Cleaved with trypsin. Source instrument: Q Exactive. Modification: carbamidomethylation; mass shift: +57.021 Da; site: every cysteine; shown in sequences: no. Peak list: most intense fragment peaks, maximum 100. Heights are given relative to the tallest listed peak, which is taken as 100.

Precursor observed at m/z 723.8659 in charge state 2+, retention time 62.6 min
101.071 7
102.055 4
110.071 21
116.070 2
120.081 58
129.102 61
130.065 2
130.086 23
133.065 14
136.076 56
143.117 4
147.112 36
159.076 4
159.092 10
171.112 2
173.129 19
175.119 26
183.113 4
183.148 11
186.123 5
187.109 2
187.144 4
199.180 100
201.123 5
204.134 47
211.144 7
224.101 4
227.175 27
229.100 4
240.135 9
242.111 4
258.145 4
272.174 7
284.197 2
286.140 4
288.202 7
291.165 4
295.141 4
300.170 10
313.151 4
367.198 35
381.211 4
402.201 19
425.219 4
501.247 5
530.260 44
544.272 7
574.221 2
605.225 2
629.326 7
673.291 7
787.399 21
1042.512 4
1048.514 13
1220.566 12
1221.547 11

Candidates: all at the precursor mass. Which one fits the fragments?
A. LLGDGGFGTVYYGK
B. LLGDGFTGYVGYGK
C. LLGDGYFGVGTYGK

Answer A: LLGDGGFGTVYYGK. b and y ion matches: 10 for A, 7 for B and 7 for C.

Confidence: 0.99
Peak labels: Imm-F (120.081); y1-H2O (129.102); y1-NH3 (130.086); Imm-Y (136.076); internal-LG-CO (143.117); y1 (147.112); internal-GT (159.076); internal-LG (171.112); internal-TV-CO (173.129); internal-TV-H2O (183.113); y2-H2O (186.123); y2-NH3 (187.109); a2 (199.180); internal-TV (201.123); y2 (204.134); b2 (227.175); internal-GTV-H2O (240.135); internal-GTV (258.145); b3 (284.197); internal-LGD (286.140); y3 (367.198); b4-H2O (381.211); y4 (530.260); y5 (629.326); y7 (787.399); y10 (1048.514); y12 (1220.566)